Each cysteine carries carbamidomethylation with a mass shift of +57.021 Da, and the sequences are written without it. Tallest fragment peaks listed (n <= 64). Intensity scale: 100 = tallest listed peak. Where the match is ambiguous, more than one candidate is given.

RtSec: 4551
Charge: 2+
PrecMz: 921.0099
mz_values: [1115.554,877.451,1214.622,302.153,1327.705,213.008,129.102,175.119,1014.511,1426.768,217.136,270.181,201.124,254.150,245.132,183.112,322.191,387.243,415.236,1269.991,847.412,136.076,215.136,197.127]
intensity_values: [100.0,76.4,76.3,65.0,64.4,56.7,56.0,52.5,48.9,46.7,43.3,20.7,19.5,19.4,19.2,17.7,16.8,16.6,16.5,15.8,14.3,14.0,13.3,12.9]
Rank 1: MIGLVIVTHGGLAQEFR (0.99)
Molecular formula: C83H137N23O22S
Error: +1.3 ppm
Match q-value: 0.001
Annotation: 175.119 is y1 | 183.112 is internal VT-H2O | 201.124 is internal VT | 217.136 is a2 | 245.132 is b2 | 270.181 is internal GLV | 302.153 is b3 | 322.191 is y2 | 387.243 is a4 | 415.236 is b4 | 877.451 is y8 | 1014.511 is y9 | 1115.554 is y10 | 1214.622 is y11 | 1327.705 is y12 | 1426.768 is y13

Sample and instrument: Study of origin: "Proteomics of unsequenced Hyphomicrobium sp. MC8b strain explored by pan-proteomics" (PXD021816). This one is from Hyphomicrobium sp. MC8b. Sample details: strain: MC8b; material: cells; medium: mineral minimal medium; time: exponential phase; genome: PRJEB40967. Enzyme: trypsin. Acquisition instrument: Q Exactive HF.